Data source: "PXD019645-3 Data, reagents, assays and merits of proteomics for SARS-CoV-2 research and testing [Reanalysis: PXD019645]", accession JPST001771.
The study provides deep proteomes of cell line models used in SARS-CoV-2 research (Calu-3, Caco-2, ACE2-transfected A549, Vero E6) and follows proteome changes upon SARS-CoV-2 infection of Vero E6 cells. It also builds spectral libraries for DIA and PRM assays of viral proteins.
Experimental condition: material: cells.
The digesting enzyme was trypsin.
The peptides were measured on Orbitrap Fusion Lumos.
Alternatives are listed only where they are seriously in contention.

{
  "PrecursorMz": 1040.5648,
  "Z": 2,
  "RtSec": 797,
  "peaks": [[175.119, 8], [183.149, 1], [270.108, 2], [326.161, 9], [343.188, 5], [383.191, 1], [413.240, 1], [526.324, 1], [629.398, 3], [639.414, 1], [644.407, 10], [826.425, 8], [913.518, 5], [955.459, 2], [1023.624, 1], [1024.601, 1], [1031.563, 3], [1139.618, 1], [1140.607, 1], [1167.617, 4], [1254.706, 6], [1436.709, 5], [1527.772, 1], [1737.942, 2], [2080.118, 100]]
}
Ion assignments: 175.12 -> y1; 644.41 -> y6; 913.52 -> y9; 1254.71 -> y12; 1737.94 -> y17; 343.19 -> b2; 826.43 -> b7; 955.46 -> b8; 1167.62 -> b10; 1436.71 -> b13; 326.16 -> b2-NH3; 1139.62 -> a10; 1031.56 -> prec-H2O²⁺; 2080.12 -> prec; 270.11 -> internal PGD; 383.19 -> internal PGDI
Likeliest peptide: WRPIASDEIVPGDIVSIGR
ID confidence: fairly high
PTMs: none | Formula: C93H150N26O28 | Calculated monoisotopic mass: 2079.1113 Da | Mass error: +1.8 ppm | Cleavages seen: 6 of 18 | Precursor neutral mass: 2079.115 Da | Order not shown by the fragments: W1-R2, P3-D7, I9-V10, P11-D13, I14-G18